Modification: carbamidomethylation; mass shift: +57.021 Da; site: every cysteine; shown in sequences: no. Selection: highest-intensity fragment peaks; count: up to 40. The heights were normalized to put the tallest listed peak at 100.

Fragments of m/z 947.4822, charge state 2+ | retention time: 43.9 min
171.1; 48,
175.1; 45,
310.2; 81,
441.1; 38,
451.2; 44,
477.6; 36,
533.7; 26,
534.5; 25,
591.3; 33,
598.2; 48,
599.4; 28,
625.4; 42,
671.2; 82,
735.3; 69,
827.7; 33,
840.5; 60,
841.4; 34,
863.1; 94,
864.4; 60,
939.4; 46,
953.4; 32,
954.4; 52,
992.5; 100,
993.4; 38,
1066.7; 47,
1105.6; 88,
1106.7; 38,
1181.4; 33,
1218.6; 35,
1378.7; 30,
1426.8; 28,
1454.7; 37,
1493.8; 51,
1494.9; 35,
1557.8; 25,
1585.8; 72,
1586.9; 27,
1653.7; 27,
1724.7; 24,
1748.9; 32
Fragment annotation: y2 310.2, y3 441.1, b9++ 477.6, b10++ 533.7, b8 or y14++ 840.5, prec-NH3++ 939.4, b9 953.4, b10 1066.7
Sequence: VDREGSPVLLNCLMYK (prob. 99%)
Chemical formula: C82H136N22O25S2
Precursor mass error: +0.5 ppm
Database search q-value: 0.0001
Species: Homo sapiens
Observed mass: 1892.950 Da

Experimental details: Species in the dataset: Homo sapiens and Human coronavirus OC43. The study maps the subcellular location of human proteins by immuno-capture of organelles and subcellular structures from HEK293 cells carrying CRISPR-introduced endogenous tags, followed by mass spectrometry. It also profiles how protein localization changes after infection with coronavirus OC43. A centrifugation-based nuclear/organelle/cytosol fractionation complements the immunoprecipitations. Conditions of this sample: strain: HEK293; material: cells. Cleavage enzyme: trypsin. The peptide ions were fragmented by HCD; the mass spectrometer was Orbitrap Fusion Lumos. The fragment scans are low resolution (about ±0.5 m/z).